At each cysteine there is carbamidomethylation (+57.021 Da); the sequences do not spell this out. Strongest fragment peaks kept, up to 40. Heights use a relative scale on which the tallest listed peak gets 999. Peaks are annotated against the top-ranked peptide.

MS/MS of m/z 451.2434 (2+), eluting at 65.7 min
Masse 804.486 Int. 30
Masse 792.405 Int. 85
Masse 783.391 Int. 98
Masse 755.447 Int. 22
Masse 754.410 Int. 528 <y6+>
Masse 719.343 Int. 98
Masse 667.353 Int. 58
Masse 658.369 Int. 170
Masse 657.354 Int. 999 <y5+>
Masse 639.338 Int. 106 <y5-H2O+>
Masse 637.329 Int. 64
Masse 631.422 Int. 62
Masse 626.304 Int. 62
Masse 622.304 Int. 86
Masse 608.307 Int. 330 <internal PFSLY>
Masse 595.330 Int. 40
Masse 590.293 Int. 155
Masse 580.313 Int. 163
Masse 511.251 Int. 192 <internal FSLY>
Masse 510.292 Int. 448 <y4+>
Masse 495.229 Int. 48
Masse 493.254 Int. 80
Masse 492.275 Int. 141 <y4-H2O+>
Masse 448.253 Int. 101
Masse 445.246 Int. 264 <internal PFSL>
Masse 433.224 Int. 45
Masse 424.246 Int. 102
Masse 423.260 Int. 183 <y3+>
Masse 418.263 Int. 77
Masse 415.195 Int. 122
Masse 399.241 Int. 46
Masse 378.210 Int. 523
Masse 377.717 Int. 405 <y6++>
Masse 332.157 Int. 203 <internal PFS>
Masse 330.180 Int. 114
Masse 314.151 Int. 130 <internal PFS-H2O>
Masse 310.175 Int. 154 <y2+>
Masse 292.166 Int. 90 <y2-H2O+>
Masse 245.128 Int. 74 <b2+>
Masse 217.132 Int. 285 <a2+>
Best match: FPFSLYK
Estimated confidence: very strong, 99%
Chemical formula: C47H64N8O10; Calculated monoisotopic mass: 900.4745 Da; Error: -2.5 ppm; Bond coverage: 5 of 6; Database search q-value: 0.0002; Measured neutral mass: 900.472 Da; Residues whose order the peaks leave open: Y6-K7

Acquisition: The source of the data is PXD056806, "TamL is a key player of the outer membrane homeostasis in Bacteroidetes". Taxonomy: Flavobacterium johnsoniae. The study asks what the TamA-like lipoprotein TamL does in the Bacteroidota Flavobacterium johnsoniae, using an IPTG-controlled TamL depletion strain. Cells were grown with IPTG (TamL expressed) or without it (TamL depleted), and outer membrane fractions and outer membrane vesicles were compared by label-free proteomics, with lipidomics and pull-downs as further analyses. Experimental condition: medium: CYE medium. Digestion of the proteins employed trypsin. The data come from timsTOF Pro.